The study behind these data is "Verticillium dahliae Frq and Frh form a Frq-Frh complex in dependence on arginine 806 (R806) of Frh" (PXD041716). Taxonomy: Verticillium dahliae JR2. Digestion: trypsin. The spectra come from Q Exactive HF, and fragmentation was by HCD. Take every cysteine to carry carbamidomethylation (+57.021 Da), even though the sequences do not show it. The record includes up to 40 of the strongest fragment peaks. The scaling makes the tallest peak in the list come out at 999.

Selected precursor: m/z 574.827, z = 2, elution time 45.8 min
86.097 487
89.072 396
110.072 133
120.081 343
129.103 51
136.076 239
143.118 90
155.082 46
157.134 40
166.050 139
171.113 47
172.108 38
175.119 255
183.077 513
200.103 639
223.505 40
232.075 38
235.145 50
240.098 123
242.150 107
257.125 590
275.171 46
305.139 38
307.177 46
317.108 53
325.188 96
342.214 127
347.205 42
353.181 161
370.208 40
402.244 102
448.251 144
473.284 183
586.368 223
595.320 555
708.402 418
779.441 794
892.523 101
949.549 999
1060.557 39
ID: AQGLAIFTTAR
Conf.: 99%
PTMs: none
Molecular formula: C51H85N15O15
Matched intensity: 77%
Bonds covered: 8 of 10
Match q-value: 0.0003
Protein match: Ysc84 actin-binding domain-containing protein (BJF96_g4041, A0A2J8C6X9)
Organism: Verticillium dahliae
Precursor neutral mass: 1147.639 Da
Residues the ladder does not order: A1-Q2, T9-A10
Ion assignments:
949.549: y9
779.441: y7
200.103: b2
257.125: b3
595.320: y5
183.077: b2-17
86.097: imm. L/I
708.402: y6
120.081: imm. F
175.119: y1
353.181: b4-17
448.251: y4
342.214: a4
240.098: b3-17
242.150: int. GLA
892.523: y8
143.118: int. GL-28
171.113: int. GL
347.205: y3
370.208: b4
172.108: a2